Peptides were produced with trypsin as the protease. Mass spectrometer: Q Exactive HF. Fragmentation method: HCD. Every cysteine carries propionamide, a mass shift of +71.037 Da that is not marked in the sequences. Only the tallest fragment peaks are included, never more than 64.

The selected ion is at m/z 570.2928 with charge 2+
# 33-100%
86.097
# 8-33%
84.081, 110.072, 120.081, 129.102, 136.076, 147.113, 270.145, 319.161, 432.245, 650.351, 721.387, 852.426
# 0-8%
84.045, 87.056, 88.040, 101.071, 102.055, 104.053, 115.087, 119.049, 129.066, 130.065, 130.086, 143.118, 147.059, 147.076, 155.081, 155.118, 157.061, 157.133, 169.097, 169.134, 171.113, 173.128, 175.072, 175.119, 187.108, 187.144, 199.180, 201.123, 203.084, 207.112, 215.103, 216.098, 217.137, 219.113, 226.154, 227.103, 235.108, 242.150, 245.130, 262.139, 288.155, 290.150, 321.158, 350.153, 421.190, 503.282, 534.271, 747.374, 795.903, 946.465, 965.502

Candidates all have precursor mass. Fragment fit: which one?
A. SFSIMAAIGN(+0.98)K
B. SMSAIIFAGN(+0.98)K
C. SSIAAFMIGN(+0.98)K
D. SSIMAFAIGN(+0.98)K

Option D: SSIMAFAIGN(+0.98)K. In terms of matched b and y ions, the counts are 6 for A, 4 for B, 8 for C and 10 for D.

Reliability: very strong, 99%
Peak identities:
mz,ion
147.113,y_1
262.139,y_2
319.161,y_3
432.245,y_4
503.282,y_5
650.351,y_6
721.387,y_7
852.426,y_8
175.072,b_2
288.155,b_3
129.102,y_1-H2O
130.086,y_1-NH3
157.061,b_2-H2O
270.145,b_3-H2O
147.076,a_2
143.118,internal IG-CO
171.113,internal IG
173.128,internal SI-CO
201.123,internal SI
203.084,internal MA
217.137,internal IM-CO
219.113,internal AF
242.150,internal AIG
245.130,internal IM
290.150,internal AFA
350.153,internal MAF
421.190,internal MAFA
84.081,K-NH3 immonium
86.097,L/I immonium
104.053,M immonium
120.081,F immonium